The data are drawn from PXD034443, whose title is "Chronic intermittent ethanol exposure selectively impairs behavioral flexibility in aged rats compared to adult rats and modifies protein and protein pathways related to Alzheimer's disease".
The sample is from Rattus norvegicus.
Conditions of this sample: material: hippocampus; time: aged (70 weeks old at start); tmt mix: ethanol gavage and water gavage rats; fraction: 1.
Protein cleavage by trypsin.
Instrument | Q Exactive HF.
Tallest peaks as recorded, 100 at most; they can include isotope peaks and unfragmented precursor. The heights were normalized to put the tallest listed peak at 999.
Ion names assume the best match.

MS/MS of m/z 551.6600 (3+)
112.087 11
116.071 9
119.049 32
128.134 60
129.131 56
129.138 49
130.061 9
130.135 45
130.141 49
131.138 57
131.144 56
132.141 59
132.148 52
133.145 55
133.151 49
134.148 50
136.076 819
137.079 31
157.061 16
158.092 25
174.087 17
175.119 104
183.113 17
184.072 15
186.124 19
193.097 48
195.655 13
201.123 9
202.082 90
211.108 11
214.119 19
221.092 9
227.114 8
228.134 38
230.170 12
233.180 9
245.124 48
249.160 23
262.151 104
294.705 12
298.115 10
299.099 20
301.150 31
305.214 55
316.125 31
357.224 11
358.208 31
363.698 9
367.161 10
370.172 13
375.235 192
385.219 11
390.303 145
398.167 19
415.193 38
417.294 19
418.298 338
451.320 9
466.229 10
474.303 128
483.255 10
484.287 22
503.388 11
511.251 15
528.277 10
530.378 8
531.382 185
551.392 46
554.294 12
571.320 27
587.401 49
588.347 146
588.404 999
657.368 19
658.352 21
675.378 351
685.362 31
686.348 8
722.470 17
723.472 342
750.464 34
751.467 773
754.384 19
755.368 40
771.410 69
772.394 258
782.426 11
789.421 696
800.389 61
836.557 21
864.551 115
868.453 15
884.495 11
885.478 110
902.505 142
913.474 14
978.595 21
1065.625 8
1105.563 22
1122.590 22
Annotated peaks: 112.087 immonium R-NH3, 128.134 reporter ion, 129.131 reporter ion, 129.138 reporter ion, 130.135 reporter ion, 130.141 reporter ion, 131.138 reporter ion, 131.144 reporter ion, 132.141 reporter ion, 132.148 reporter ion, 133.145 reporter ion, 133.151 reporter ion, 134.148 reporter ion, 136.076 immonium Y, 137.079 immonium Y iso1, 158.092 y1-NH3+, 174.087 int NS-CO, 175.119 y1+, 183.113 int LS-H2O, 184.072 int NS-H2O, 186.124 int NV-CO, 193.097 int GY-CO, 201.123 int LS, 202.082 int NS, 214.119 int NV, 221.092 int GY, 228.134 int LN, 245.124 y2-NH3+, 262.151 y2+, 298.115 int NSN-H2O, 301.150 int SNV, 305.214 whole tag, 316.125 int NSN, 357.224 y3-H2O+, 358.208 y3-NH3+, 375.235 y3+, 390.303 a1+, 415.193 int NSNV, 418.298 b1+, 474.303 y4+, 503.388 a2+, 531.382 b2+, 571.320 y5-NH3+, 588.347 y5+, 588.404 b3+, 657.368 y6-H2O+, 658.352 y6-NH3+, 675.378 y6+, 723.472 a4+, 751.467 b4+, 771.410 y7-H2O+, 772.394 y7-NH3+, 789.421 y7+, 836.557 a5+, 864.551 b5+, 884.495 y8-H2O+, 885.478 y8-NH3+, 902.505 y8+, 978.595 b6+, 1065.625 b7+, 1105.563 y10-NH3+, 1122.590 y10+
Proposed peptides:
#1 [TMTpro]-ILGYLNSNVLSR: 99%
Modifications: a TMTpro tag on the N-terminus | Elemental formula: C68[13C]7H126N18[15N]2O21 | Calculated mass: 1651.9582 Da | Precursor error: -0.0 ppm | Explained intensity: 91% | Protein: Sodium-dependent neutral amino acid transporter SLC6A17 (Slc6a17, P31662) | Location: 374-385